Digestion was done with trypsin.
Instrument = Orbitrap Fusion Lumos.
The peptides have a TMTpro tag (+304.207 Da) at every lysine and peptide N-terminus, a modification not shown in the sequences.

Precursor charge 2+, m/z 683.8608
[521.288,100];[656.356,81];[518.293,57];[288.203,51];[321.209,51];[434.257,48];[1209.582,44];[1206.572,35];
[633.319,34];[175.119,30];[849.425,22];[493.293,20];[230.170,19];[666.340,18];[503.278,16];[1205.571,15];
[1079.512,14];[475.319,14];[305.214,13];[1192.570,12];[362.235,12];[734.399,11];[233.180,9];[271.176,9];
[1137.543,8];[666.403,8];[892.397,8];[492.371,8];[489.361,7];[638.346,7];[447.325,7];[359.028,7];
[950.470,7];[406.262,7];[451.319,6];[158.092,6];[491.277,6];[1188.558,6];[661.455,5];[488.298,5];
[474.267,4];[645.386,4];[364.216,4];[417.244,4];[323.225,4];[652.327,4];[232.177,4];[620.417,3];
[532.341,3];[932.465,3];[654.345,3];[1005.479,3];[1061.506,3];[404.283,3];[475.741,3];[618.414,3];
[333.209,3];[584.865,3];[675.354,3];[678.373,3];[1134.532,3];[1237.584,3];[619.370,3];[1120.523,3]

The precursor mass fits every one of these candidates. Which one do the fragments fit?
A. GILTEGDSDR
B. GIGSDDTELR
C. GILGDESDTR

B = GIGSDDTELR.

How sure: near certain, 99%
Ions assigned:
ion	m/z
y4	518.293
y2	288.203
y5	633.319
y1	175.119
b6	849.425
b8	1079.512
b2	475.319
cleaved tag	305.214
b1	362.235
b5	734.399
y2-NH3	271.176
y8	892.397
a2	447.325
b7	950.470
y1-NH3	158.092
y3	417.244
b3	532.341
b7-H2O	932.465
y9	1005.479
b8-H2O	1061.506
b4	619.370